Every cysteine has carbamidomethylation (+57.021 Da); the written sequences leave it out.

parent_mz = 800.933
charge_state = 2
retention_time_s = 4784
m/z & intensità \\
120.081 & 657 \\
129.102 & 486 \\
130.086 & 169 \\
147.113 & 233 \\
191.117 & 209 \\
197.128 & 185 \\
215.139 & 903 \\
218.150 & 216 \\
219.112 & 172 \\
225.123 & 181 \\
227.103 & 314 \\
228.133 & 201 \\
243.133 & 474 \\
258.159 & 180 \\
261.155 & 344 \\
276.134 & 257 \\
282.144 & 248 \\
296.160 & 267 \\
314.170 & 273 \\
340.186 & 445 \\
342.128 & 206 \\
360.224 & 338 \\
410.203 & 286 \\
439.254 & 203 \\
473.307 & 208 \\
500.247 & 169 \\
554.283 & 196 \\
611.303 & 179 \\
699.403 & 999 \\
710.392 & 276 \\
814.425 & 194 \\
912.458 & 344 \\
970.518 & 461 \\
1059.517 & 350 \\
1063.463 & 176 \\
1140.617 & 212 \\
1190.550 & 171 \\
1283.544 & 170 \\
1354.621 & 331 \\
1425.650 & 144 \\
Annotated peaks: immonium F = 120.08, y1-H2O = 129.10, y1-NH3 = 130.09, y1 = 147.11, int AF-CO = 191.12, a2 = 215.14, int AF = 219.11, b2-H2O = 225.12, int PE = 227.10, int GLG = 228.13, b2 = 243.13, y2 = 261.16, int AFG = 276.13, b3-H2O = 296.16, b3 = 314.17, int PEI = 340.19, int DPE = 342.13, y3 = 360.22, int PEIV = 439.25, y4 = 473.31, b5-H2O = 500.25, y6 = 699.40, y7 = 814.43, y9 = 970.52, y11 = 1140.62
Leading candidate: ELAFGLGVDPEIVNK
Reliability: 99%
Mods: none | Monoisotopic mass: 1599.8508 Da | Explained intensity: 71% | Cleavages seen: 10 of 14 | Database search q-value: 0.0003 | Neutral mass: 1599.851 Da | Order taken from the database: E1-L2, G5-L6, G7-V8, P10-E11

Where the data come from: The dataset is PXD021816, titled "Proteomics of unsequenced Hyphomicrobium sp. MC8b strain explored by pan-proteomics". The biological source of the sample is Hyphomicrobium sp. MC8b. Recorded for this sample: strain: MC8b; material: cells; medium: mineral minimal medium; time: exponential phase; genome: PRJEB40967. Digestion protease: trypsin. Instrument | Q Exactive HF.